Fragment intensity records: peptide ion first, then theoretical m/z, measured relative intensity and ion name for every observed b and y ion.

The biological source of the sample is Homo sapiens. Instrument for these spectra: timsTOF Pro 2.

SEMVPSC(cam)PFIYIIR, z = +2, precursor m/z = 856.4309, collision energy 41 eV
217.082	52	b2
348.122	100	b3
401.287	81	y3
447.191	52	b4
544.244	50	b5
564.350	59	y4
631.276	27	b6
677.434	7	y5
791.306	66	b7
824.503	24	y6
921.556	79	y7
1081.586	30	y8
1148.511	40	b10
1168.618	25	y9
1265.671	81	y10
1495.780	41	y12

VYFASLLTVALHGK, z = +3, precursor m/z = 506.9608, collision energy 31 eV
341.193	34	y3
454.277	32	y4
481.245	37	b4
519.819	44	y10++
525.314	49	y5
568.277	25	b5
624.383	91	y6
725.430	35	y7
794.445	51	b7
838.515	64	y8
951.599	58	y9
1038.631	5	y10
1109.668	100	y11

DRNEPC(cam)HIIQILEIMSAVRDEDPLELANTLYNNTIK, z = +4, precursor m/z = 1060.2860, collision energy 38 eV
475.287	39	y4
568.269	55	b9++
576.306	45	y10++
589.330	29	y5
632.848	35	y11++
688.841	46	b11++
752.394	32	y6
772.304	27	b6
865.478	24	y7
866.446	16	b14++
966.525	28	y8
1060.037	42	y18++
1060.535	100	b18++
1080.568	31	y9
1151.605	25	y10
1263.590	4	b10
1264.690	46	y11
1310.668	38	y23++
1423.202	27	b24++
1487.724	31	b25++
1488.273	18	y26++